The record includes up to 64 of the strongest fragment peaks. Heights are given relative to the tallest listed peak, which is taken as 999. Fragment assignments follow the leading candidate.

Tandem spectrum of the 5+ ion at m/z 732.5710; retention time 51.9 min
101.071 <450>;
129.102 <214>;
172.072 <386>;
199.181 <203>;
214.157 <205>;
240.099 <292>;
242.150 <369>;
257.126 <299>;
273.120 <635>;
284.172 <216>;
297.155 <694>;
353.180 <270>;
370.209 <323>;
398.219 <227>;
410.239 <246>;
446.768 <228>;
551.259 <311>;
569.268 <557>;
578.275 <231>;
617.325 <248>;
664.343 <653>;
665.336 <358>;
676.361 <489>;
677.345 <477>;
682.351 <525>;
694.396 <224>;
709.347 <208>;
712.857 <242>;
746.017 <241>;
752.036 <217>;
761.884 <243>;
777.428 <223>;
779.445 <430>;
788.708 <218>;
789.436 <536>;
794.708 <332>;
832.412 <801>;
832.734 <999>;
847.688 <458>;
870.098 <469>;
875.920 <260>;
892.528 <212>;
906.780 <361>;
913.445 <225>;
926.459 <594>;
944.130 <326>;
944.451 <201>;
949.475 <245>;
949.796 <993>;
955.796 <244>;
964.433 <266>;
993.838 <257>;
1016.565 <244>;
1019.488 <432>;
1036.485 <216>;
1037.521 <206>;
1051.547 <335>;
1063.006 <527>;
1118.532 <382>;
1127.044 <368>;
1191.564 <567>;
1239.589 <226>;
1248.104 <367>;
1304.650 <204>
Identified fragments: y2 +HK (284.172); y4 +MY (578.275); y5 +V (677.345); y8 +DMI (1036.485); y12 2+ (761.884); y14 2+ +LD (875.920); y15 2+ +T (926.459); y16 2+ +W (1019.488); y17 2+ +S (1063.006); y18 2+ +Q (1127.044); y19 2+ +E (1191.564); y19 3+ (794.708); y20 3+ +L (832.412); y21 2+ +I (1304.650); y21 3+ (870.098); b2 +NG (172.072); b3 +T (273.120); b6 +PAQ (569.268); b7 +I (682.351); b10 +LQQ (1051.547); b22 2+ (1248.104); b24 3+ +KD (913.445); y1-H2O (129.102); y18-NH3 2+ (1118.532); b6-H2O (551.259); b7-H2O (664.343); b7-NH3 (665.336); b8-H2O (777.428); b22-NH3 2+ (1239.589); QI internal (242.150); QQ internal (257.126); PAQ internal (297.155); LQQ internal (370.209); PAQI internal (410.239); imm. Q (101.071)
Rank 1: NGTPAQILQQILEQSWTLDKDDKDMIVMYHK (confidence 0.99)
PTMs: none
Precursor error: +0.4 ppm
Backbone bonds with an ion: 19 of 30
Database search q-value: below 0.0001
From protein: Saccharopine dehydrogenase (NADP(+), L-lysine-forming) (Celly_0913, F0RDJ7)
Location: 334-364
Measured neutral mass: 3657.819 Da
Residues whose order the peaks leave open: N1-G2, P4-Q6, L8-Q10, L18-D19, K20-D22, M25-I26, M28-Y29, H30-K31

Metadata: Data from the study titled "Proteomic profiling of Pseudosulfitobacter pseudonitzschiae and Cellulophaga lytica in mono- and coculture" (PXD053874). The study's record names Cellulophaga lytica and Pseudosulfitobacter pseudonitzschiae. Experimental condition: material: cells from agar colonies; medium: RMAR agar (1.2% agar). The digestion used trypsin. Precursors were fragmented using HCD; instrument: Orbitrap Exploris 480.